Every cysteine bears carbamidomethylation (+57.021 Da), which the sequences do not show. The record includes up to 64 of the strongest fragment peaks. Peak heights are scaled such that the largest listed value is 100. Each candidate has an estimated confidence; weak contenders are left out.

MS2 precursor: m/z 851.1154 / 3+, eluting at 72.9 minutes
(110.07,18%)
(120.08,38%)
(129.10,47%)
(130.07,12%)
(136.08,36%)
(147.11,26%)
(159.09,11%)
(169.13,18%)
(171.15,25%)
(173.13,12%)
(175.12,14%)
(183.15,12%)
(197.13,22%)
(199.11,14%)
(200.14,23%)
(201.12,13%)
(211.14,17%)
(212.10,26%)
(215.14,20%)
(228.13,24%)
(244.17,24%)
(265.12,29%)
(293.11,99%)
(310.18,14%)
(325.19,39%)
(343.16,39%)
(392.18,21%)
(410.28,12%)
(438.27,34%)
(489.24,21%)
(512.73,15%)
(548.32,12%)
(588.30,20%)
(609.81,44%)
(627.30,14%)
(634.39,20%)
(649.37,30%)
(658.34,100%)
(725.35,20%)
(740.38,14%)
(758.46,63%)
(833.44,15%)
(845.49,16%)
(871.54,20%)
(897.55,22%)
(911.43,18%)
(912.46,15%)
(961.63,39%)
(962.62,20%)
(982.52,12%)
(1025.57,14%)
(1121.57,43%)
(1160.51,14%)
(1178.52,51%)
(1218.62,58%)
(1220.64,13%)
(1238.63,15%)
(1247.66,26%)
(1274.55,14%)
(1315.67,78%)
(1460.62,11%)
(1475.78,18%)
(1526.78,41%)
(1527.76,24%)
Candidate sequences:
1. YEVPVPLNLPNPPPLWGEQTYK (almost certain)
Error: +3.3 ppm
Backbone bonds with an ion: 12 of 21
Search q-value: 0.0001
Neutral mass: 2550.324 Da
Matched peaks:
| m/z | ion |
|---|---|
| 658.34 | y11²⁺ |
| 293.11 | b2 |
| 1315.67 | y11 |
| 1218.62 | y10 |
| 129.10 | y1-H2O |
| 609.81 | y10²⁺ |
| 1121.57 | y9 |
| 1526.78 | y13 |
| 325.19 | int(PLN) |
| 136.08 | immonium Y |
| 438.27 | int(PLNL) |
| 649.37 | int(PLNLPN) |
| 265.12 | a2 |
| 212.10 | int(PN) |
| 147.11 | y1 |
| 228.13 | int(LN) |
| 200.14 | int(LN-CO) |
| 197.13 | int(VP) |
| 392.18 | b3 |
| 489.24 | b4 |
| 634.39 | int(PVPLNL) |
| 588.30 | b5 |
| 725.35 | y6 |
| 169.13 | int(VP-CO) |
| 911.43 | y7 |
| 211.14 | int(PL) |
| 1025.57 | b9 |
| 310.18 | y2 |
| 183.15 | int(PL-CO) |
| 982.52 | y17²⁺ |
| 159.09 | immonium W |

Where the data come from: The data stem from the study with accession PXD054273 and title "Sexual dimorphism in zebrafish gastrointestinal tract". Biological source: Danio rerio. Recorded for this sample: material: gastrointestinal tract. The enzyme used for digestion was trypsin. Fragmentation: HCD; instrument: Q Exactive HF.